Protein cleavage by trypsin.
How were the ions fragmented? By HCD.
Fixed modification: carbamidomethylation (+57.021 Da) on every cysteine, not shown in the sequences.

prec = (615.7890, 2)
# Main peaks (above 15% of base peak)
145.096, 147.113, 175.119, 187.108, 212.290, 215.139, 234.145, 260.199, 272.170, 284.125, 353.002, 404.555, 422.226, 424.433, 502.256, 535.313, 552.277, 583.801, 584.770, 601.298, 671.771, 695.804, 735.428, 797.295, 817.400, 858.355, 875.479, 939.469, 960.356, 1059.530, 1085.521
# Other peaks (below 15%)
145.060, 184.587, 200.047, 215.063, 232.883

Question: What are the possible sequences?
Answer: SGM(+15.99)GM(+15.99)SIISTSK
P(correct): 0.99

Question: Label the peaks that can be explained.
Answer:
| m/z | ion |
|---|---|
| 147.11 | y1+ |
| 234.15 | y2+ |
| 422.23 | y4+ |
| 535.31 | y5+ |
| 735.43 | y7+ |
| 939.47 | y9+ |
| 145.06 | b2+ |
| 875.48 | y9-CH4SO+ |